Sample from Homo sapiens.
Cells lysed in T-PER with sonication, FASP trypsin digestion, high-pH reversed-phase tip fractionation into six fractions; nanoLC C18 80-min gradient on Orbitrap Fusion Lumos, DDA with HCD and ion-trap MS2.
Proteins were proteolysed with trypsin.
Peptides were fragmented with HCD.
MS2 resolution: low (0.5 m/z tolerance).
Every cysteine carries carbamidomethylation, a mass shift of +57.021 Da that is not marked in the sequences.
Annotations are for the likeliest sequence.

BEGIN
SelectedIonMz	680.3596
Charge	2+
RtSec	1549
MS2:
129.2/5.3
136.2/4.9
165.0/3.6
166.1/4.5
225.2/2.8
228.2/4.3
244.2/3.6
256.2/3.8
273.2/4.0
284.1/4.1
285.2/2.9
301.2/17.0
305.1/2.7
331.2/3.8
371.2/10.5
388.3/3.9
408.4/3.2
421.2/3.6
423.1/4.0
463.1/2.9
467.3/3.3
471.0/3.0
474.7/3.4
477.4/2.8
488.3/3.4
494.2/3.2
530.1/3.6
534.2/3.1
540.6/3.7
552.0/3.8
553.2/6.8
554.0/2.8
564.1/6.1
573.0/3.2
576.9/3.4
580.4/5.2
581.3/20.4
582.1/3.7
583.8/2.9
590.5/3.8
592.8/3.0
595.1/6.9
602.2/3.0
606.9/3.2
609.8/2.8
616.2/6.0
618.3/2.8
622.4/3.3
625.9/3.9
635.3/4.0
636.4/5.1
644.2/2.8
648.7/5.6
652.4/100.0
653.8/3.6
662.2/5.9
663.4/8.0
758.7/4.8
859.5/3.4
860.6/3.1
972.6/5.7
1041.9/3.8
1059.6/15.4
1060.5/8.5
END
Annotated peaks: y_2+ = 244.2, y_4+ = 488.3, y_8+ = 859.5, y_9+ = 972.6, y_10+ = 1059.6, b_2+ = 301.2, b_3+ = 388.3, b_5+ = 602.2, y_1-H2O+ = 129.2, a_2+ = 273.2, b_3-NH3+ or y_7-NH3++ = 371.2, y_10+ isotope = 1060.5
Potential peptides:
1. YHSLTGGRPFPK [confident, 99%]
Chemical formula: C63H94N18O16 | Theoretical neutral mass: 1358.7095 Da | Explained intensity: 21% | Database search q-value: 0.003 | Protein match: Pleckstrin homology-like domain family B member 1 (PHLDB1, Q86UU1) | Species: Homo sapiens | Neutral mass: 1358.705 Da | Order taken from the database: Y1-H2, G6-R8, P9-F10, P11-K12